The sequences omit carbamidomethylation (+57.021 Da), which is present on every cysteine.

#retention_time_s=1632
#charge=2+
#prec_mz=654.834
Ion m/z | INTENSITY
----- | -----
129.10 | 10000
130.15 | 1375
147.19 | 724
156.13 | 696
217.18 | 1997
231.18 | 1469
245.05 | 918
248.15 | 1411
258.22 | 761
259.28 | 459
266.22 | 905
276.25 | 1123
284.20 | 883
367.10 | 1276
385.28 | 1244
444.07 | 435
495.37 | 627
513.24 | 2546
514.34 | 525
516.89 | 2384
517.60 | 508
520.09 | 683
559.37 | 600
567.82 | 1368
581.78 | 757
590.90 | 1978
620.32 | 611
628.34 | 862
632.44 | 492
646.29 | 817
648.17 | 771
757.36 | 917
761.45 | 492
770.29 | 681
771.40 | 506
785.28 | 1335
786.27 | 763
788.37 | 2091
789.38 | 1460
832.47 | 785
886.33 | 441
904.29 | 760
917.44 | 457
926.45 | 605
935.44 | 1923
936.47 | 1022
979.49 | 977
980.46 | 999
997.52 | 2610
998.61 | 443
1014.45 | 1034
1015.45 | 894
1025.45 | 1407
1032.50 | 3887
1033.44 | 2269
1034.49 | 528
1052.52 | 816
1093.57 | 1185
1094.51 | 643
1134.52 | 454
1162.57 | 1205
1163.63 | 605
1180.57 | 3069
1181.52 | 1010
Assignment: KSNFAEALAAHK plus a sodium ion in place of a proton (+21.982 Da), site not determined [0.90]
Source protein: Protein disulfide-isomerase (P4HB, P07237)
Organism: Homo sapiens
Observed mass: 1307.653 Da
Fragment ions: 147.19 is y1 +K, 284.20 is y2 +H, 761.45 is y7, 832.47 is y8 +A, 979.49 is y9 +F, 1093.57 is y10 +N, 1180.57 is y11 +S, 590.90 is y11++, 770.29 is b7, 1025.45 is b10 +LAA, 513.24 is b10++, 1162.57 is b11 +H, 129.10 is y1-H2O, 266.22 is y2-H2O, 926.45 is a9, 997.52 is a10, 1134.52 is a11, 1094.51 is y10 M+1, 1181.52 is y11 M+1

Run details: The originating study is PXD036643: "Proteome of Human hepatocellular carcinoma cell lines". The specimen is from Homo sapiens. Sample conditions: run type: fraction series; strain: HCCLM3; material: cultured cells; health: hepatocellular carcinoma; medium: DMEM with 10% fetal bovine serum; extract: whole-cell lysate tryptic peptides, high-pH reversed-phase fractionated; fraction: 4. The peptides come from proteins digested with trypsin. Instrument: Q Exactive HF (fragmentation by HCD). Fragment tolerance: 0.5 m/z.